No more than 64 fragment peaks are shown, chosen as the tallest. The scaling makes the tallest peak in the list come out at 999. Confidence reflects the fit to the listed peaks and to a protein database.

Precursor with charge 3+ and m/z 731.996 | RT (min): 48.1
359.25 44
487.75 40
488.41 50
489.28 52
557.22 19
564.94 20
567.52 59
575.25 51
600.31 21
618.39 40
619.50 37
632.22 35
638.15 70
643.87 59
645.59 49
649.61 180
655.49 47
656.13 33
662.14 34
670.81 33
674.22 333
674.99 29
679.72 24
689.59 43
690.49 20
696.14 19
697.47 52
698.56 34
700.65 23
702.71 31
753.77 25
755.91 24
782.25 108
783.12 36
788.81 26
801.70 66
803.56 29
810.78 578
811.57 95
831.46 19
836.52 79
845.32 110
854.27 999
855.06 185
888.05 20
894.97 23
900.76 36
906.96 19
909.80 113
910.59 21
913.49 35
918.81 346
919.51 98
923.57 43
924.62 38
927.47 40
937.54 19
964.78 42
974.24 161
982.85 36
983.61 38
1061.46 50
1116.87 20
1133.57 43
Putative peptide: DDQESGTDGRPLSFAEWQR
Confidence: firm
Alternatives: -
Calculated mass: 2192.9723 Da
Cleavages seen: 11 of 18
Neutral mass: 2192.966 Da
Order not fixed by the main ion series: D1-Q3, T7-D8, P11-L12, F14-A15, W17-R19
Fragment annotation:
| m/z | ion |
|---|---|
| 359.25 | b3 |
| 489.28 | y3 |
| 567.52 | y9²⁺ |
| 575.25 | b5 |
| 600.31 | y4-H2O |
| 618.39 | y4 |
| 632.22 | b6 |
| 645.59 | y10²⁺ |
| 674.22 | y11²⁺ |
| 782.25 | y13²⁺ |
| 810.78 | y14²⁺ |
| 836.52 | y6 |
| 854.27 | y15²⁺ |
| 918.81 | y16²⁺ |
| 923.57 | y7 |
| 974.24 | y17-NH3²⁺ |
| 1061.46 | b10 |
| 1133.57 | y9 |

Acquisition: Sample: Drosophila melanogaster. Recorded for this sample: strain: S2; material: cells, immunoprecipitated gel band. Digestion protease: trypsin. Measured on LTQ Orbitrap Elite (CID). The fragment scans are low resolution (about ±0.5 m/z).